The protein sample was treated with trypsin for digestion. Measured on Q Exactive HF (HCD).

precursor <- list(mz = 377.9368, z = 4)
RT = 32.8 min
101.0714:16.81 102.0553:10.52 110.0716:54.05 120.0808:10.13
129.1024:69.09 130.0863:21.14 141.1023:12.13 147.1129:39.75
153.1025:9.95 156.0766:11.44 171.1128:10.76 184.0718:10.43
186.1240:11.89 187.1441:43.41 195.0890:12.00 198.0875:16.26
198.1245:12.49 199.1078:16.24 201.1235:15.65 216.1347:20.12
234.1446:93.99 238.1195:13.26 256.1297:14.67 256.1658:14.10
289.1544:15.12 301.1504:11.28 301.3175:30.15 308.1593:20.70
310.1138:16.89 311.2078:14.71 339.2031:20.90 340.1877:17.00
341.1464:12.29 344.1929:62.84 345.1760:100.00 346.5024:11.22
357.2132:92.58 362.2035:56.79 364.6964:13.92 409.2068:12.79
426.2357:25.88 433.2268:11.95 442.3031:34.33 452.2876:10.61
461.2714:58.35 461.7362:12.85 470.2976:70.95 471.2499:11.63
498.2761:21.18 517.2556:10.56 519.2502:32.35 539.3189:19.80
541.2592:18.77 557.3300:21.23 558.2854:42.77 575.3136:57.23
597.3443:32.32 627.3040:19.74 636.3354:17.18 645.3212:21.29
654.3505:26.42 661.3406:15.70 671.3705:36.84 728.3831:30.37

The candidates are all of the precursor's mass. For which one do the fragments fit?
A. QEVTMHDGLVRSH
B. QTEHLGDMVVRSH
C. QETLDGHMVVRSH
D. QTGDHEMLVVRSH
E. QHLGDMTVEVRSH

Candidate C. How many b and y ions does each candidate match? 2 for A, 5 for B, 11 for C, 3 for D and 2 for E.

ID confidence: 0.99
Assignments: 101.0714 -> a1+, 102.0553 -> immonium E, 110.0716 -> immonium H, 156.0766 -> y1+, 289.1544 -> y7+++, 308.1593 -> y8+++, 341.1464 -> b3-H2O+, 346.5024 -> y9+++, 364.6964 -> y6++, 433.2268 -> y7++, 461.7362 -> y8++, 498.2761 -> y4+, 519.2502 -> y9++, 597.3443 -> y5+, 728.3831 -> y6+